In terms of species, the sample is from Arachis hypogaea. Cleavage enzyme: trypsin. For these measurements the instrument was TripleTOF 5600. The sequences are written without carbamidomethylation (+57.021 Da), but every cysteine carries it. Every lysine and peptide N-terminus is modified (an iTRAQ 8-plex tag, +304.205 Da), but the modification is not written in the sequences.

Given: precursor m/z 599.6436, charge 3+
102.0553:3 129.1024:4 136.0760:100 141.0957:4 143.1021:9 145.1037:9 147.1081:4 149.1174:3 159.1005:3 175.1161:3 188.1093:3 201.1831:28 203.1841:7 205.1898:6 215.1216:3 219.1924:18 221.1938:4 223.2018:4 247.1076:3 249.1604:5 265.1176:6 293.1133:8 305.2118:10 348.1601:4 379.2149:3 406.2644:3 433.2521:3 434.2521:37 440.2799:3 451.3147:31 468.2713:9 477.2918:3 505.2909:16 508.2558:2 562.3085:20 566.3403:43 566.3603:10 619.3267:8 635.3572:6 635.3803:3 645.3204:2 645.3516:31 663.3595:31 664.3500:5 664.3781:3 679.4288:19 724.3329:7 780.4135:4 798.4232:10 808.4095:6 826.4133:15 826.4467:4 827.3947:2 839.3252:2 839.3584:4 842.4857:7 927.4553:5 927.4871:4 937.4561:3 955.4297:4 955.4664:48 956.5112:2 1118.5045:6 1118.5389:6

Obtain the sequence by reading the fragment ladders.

At charge 3+, a precursor m/z of 599.6436 gives a neutral mass of 1795.909 Da.

Reading from the C-terminal end, the y series starts at water plus a proton (19.018):
y1 451.3147: +432.2969 = K(+304.21)
y2 566.3403: +115.0256 = D
y3 679.4288: +113.0885 = L/I
y4 842.4857: +163.0569 = Y
Step from the final y ion to the whole peptide (MH+): 954.43 = a stretch of undetermined residues

b series, read from the N-terminus, beginning at a proton (1.007):
b1 434.2521: +433.2448 = E with the terminal +304.21
b2 505.2909: +71.0388 = A
b3 562.3085: +57.0176 = G
b4 663.3595: +101.0510 = T
b5 826.4133: +163.0538 = Y
b6 955.4664: +129.0531 = E
b7 1118.5389: +163.0725 = Y
The gap from the last b ion to the whole peptide (MH+, less water) is 660.37, which corresponds to a stretch of undetermined residues

Assigned peptide EAGTYEYLDK, theoretical mass 1795.945 Da. Telling L from I takes more than these masses.

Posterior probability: 99%
Assignments: {"102.0553": "E immonium", "136.0760": "Y immonium", "247.1076": "internal TY-H2O", "265.1176": "internal TY", "293.1133": "internal YE", "305.2118": "tag ion", "406.2644": "a1", "434.2521": "b1", "451.3147": "y1", "477.2918": "a2", "505.2909": "b2", "562.3085": "b3", "566.3403": "y2", "645.3516": "b4-H2O", "663.3595": "b4", "679.4288": "y3", "798.4232": "a5", "808.4095": "b5-H2O", "826.4133": "b5", "842.4857": "y4", "937.4561": "b6-H2O", "955.4664": "b6", "1118.5389": "b7"}